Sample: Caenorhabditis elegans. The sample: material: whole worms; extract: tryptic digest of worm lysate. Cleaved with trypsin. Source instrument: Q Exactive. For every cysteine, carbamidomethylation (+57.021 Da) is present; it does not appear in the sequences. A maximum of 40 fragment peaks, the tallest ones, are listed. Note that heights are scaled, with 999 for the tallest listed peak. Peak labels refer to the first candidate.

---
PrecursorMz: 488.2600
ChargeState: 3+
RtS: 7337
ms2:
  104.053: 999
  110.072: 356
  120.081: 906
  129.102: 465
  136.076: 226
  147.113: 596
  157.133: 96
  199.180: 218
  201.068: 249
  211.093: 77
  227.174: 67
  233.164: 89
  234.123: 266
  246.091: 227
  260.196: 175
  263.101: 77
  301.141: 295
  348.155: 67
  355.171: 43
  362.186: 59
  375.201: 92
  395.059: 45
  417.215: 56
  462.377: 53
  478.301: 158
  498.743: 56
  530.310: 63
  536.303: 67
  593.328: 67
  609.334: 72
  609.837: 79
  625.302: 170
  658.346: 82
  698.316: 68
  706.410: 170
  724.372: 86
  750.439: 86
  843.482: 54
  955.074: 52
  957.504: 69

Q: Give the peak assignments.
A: {"147.11": "y1 +K", "260.20": "y2 +I", "478.30": "y4 +FA", "593.33": "y5 +D", "706.41": "y6 +L", "843.48": "y7 +H", "957.50": "y8 +N", "609.33": "y10²⁺ +FL", "246.09": "b2 +MN", "129.10": "y1-H2O", "263.10": "internal DF", "375.20": "internal NFL", "104.05": "immonium M", "110.07": "immonium H", "120.08": "immonium F", "609.84": "y10²⁺ iso1"}

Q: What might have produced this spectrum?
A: MNFLNHLDFAIK
Confidence: very likely
Could also be: none found

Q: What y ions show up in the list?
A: y1, y2, y4, y5, y6, y7, y8 and y10.

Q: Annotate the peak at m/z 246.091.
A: That's b2 at m/z 246.091, in other words the first 2 residues (MN), charge 1+.

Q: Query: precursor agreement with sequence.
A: The theoretical value, m/z 488.2552, yields a relative error of +9.8 ppm.

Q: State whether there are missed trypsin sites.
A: It has none.